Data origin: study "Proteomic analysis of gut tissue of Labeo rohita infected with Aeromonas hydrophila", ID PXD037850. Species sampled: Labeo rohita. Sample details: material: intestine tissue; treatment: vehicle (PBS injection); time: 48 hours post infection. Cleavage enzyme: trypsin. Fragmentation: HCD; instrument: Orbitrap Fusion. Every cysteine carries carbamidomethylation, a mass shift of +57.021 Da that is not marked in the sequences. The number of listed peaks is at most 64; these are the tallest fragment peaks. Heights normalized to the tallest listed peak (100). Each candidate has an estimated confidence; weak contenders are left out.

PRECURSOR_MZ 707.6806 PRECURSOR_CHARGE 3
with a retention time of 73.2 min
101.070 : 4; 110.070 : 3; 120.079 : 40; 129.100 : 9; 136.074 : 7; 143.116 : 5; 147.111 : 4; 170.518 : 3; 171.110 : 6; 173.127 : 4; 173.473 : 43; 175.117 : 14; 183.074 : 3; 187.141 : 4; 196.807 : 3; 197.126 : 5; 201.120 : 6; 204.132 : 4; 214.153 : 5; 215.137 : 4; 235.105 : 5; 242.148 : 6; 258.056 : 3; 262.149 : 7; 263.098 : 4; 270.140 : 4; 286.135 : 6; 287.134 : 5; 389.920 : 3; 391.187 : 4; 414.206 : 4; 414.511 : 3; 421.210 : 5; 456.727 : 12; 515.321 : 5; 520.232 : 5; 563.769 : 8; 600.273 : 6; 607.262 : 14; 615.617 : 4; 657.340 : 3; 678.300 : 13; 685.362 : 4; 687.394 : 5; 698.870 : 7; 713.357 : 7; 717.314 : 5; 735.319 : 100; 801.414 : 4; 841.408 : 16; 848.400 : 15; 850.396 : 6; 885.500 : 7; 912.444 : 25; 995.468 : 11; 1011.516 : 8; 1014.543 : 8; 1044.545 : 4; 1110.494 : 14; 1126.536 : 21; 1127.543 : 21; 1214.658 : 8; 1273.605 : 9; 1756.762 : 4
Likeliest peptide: LYHADLQAVDFIGASEESR
Conf.: 99%
Not ruled out: none
Mods: none | Chemical formula: C93H141N25O32 | Theoretical neutral mass: 2120.0174 Da | Precursor mass error: +1.2 ppm | Share of listed intensity explained: 71% | Backbone bonds with an ion: 15 of 18 | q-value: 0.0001 | Precursor neutral mass: 2120.020 Da | Order not shown by the fragments: L1-H3, A4-D5
Fragment matches:
101.070 : 4 imm(Q); 110.070 : 3 imm(H); 120.079 : 40 imm(F); 129.100 : 9 unassigned; 136.074 : 7 imm(Y); 143.116 : 5 int(AV-CO); 147.111 : 4 unassigned; 170.518 : 3 unassigned; 171.110 : 6 int(AV); 173.127 : 4 unassigned; 173.473 : 43 unassigned; 175.117 : 14 y1; 183.074 : 3 unassigned; 187.141 : 4 unassigned; 196.807 : 3 unassigned; 197.126 : 5 unassigned; 201.120 : 6 unassigned; 204.132 : 4 unassigned; 214.153 : 5 int(LQ-CO); 215.137 : 4 unassigned; 235.105 : 5 int(DF-CO); 242.148 : 6 int(LQ); 258.056 : 3 unassigned; 262.149 : 7 y2; 263.098 : 4 int(DF); 270.140 : 4 unassigned; 286.135 : 6 int(AVD); 287.134 : 5 unassigned; 389.920 : 3 unassigned; 391.187 : 4 y3; 414.206 : 4 b3; 414.511 : 3 unassigned; 421.210 : 5 b7^2+; 456.727 : 12 b8^2+; 515.321 : 5 unassigned; 520.232 : 5 y4; 563.769 : 8 b10^2+; 600.273 : 6 b5; 607.262 : 14 y5; 615.617 : 4 unassigned; 657.340 : 3 unassigned; 678.300 : 13 y6; 685.362 : 4 a6; 687.394 : 5 unassigned; 698.870 : 7 unassigned; 713.357 : 7 b6; 717.314 : 5 y7-H2O; 735.319 : 100 y7; 801.414 : 4 unassigned; 841.408 : 16 b7; 848.400 : 15 y8; 850.396 : 6 unassigned; 885.500 : 7 unassigned; 912.444 : 25 b8; 995.468 : 11 y9; 1011.516 : 8 b9; 1014.543 : 8 unassigned; 1044.545 : 4 unassigned; 1110.494 : 14 y10; 1126.536 : 21 b10; 1127.543 : 21 b10 isotope; 1214.658 : 8 unassigned; 1273.605 : 9 b11; 1756.762 : 4 unassigned